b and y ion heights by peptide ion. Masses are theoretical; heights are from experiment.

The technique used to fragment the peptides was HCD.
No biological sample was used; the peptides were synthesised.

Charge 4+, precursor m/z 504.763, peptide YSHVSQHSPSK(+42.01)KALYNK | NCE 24
{704.852, 5} <b12^2>;
{702.321, 5} <b6>;
{657.862, 10} <y11^2>;
{640.805, 5} <b11^2>;
{618.327, 32} <y16^3>;
{608.340, 17} <y5>;
{589.332, 100} <y10^2>;
{545.816, 80} <y9^2>;
{543.630, 24} <y14^3>;
{537.303, 9} <y4>;
{531.611, 5} <b14^3>;
{510.607, 16} <y13^3>;
{493.916, 9} <b13^3>;
{487.230, 5} <b4>;
{470.237, 3} <b12^3>;
{463.709, 47} <b8^2>;
{438.910, 12} <y11^3>;
{424.219, 5} <y3>;
{420.193, 26} <b7^2>;
{388.162, 11} <b3>;
{364.213, 3} <y9^3>;
{261.156, 4} <y2>;
{251.103, 14} <b2>;
{147.113, 6} <y1>

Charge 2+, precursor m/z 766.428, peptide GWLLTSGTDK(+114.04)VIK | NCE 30
{1288.747, 13} <y11>;
{1272.658, 3} <b11>;
{1175.663, 48} <y10>;
{1062.579, 99} <y9>;
{961.531, 58} <y8>;
{874.499, 34} <y7>;
{817.478, 6} <y6>;
{716.430, 4} <y5>;
{658.356, 2} <b6>;
{644.877, 4} <y11^2>;
{601.403, 10} <y4>;
{588.335, 6} <y10^2>;
{571.324, 7} <b5>;
{531.793, 6} <y9^2>;
{481.269, 2} <y8^2>;
{470.276, 6} <b4>;
{359.265, 3} <y3>;
{357.192, 66} <b3>;
{260.197, 7} <y2>;
{244.108, 100} <b2>;
{147.113, 10} <y1>

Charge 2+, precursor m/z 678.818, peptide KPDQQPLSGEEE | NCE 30
{1209.575, 28} <b11>;
{1080.532, 94} <b10>;
{951.489, 33} <b9>;
{894.468, 62} <b8>;
{888.395, 3} <y8>;
{807.436, 100} <b7>;
{760.336, 56} <y7>;
{663.283, 5} <y6>;
{605.291, 19} <b11^2>;
{597.299, 89} <b5>;
{550.199, 22} <y5>;
{540.770, 30} <b10^2>;
{476.248, 6} <b9^2>;
{463.167, 11} <y4>;
{447.738, 9} <b8^2>;
{406.146, 5} <y3>;
{404.222, 3} <b7^2>;
{347.680, 8} <b6^2>;
{341.182, 5} <b3>;
{277.103, 50} <y2>;
{226.155, 11} <b2>;
{148.060, 53} <y1>

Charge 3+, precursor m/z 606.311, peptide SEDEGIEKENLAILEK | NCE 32
{1186.668, 9} <y10>;
{1131.480, 3} <b10>;
{1057.625, 8} <y9>;
{929.530, 14} <y8>;
{865.446, 4} <y15^2>;
{800.925, 63} <y14^2>;
{800.488, 9} <y7>;
{743.412, 18} <y13^2>;
{686.445, 7} <y6>;
{678.890, 42} <y12^2>;
{650.380, 5} <y11^2>;
{593.838, 13} <y10^2>;
{573.361, 24} <y5>;
{529.316, 13} <y9^2>;
{518.173, 2} <b5>;
{502.324, 18} <y4>;
{461.151, 3} <b4>;
{389.239, 44} <y3>;
{332.109, 35} <b3>;
{276.155, 31} <y2>;
{217.082, 100} <b2>;
{147.113, 26} <y1>

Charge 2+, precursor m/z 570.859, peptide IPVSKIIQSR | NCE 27
{1027.626, 4} <y9>;
{930.573, 14} <y8>;
{879.566, 2} <b8>;
{831.505, 17} <y7>;
{751.508, 1} <b7>;
{744.473, 5} <y6>;
{638.424, 4} <b6>;
{616.378, 13} <y5>;
{525.340, 6} <b5>;
{514.317, 100} <y9^2>;
{503.294, 8} <y4>;
{465.790, 5} <y8^2>;
{416.256, 3} <y7^2>;
{397.245, 2} <b4>;
{390.210, 3} <y3>;
{310.213, 5} <b3>;
{262.151, 1} <y2>;
{211.144, 11} <b2>;
{175.119, 3} <y1>

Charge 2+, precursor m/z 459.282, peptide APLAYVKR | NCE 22
{846.520, 3} <y7>;
{749.467, 37} <y6>;
{743.445, 4} <b7>;
{636.383, 39} <y5>;
{615.350, 3} <b6>;
{565.346, 28} <y4>;
{516.282, 4} <b5>;
{423.763, 100} <y7^2>;
{402.282, 7} <y3>;
{375.237, 24} <y6^2>;
{353.218, 14} <b4>;
{303.214, 3} <y2>;
{283.176, 2} <y4^2>;
{282.181, 17} <b3>;
{175.119, 12} <y1>;
{169.097, 24} <b2>

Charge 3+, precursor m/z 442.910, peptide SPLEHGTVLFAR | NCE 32
{1029.548, 3} <y9>;
{900.505, 15} <y8>;
{821.415, 5} <b8>;
{763.446, 62} <y7>;
{722.347, 10} <b7>;
{706.425, 20} <y6>;
{620.346, 19} <y11^2>;
{605.377, 33} <y5>;
{571.819, 16} <y10^2>;
{515.277, 12} <y9^2>;
{506.309, 99} <y4>;
{450.756, 63} <y8^2>;
{393.224, 100} <y3>;
{298.176, 4} <b3>;
{282.642, 3} <b5^2>;
{246.156, 26} <y2>;
{185.092, 18} <b2>;
{175.119, 40} <y1>

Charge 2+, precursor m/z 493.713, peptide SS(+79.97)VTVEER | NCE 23
{732.389, 17} <y6>;
{633.320, 100} <y5>;
{532.273, 34} <y4>;
{455.154, 2} <b4>;
{433.204, 35} <y3>;
{366.698, 3} <y6^2>;
{354.106, 4} <b3>;
{317.164, 4} <y5^2>;
{304.162, 13} <y2>;
{255.038, 10} <b2>;
{175.119, 7} <y1>

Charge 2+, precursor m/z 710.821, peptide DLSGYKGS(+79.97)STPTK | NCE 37
{721.352, 20} <b7>;
{536.235, 21} <b5>;
{446.261, 30} <y4>;
{373.172, 15} <b4>;
{345.213, 95} <y3>;
{316.150, 16} <b3>;
{248.160, 32} <y2>;
{229.118, 89} <b2>;
{147.113, 100} <y1>

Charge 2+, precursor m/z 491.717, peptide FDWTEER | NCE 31
{835.358, 64} <y6>;
{720.331, 100} <y5>;
{550.230, 2} <b4>;
{534.252, 61} <y4>;
{449.182, 2} <b3>;
{433.204, 22} <y3>;
{360.669, 4} <y5^2>;
{304.162, 24} <y2>;
{263.103, 24} <b2>;
{175.119, 16} <y1>

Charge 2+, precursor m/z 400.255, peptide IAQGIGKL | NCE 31
{686.420, 87} <y7>;
{668.409, 6} <b7>;
{615.382, 22} <y6>;
{487.324, 77} <y5>;
{430.302, 24} <y4>;
{370.208, 16} <b4>;
{317.218, 100} <y3>;
{313.187, 7} <b3>;
{308.195, 4} <y6^2>;
{260.197, 34} <y2>;
{185.128, 59} <b2>;
{132.102, 10} <y1>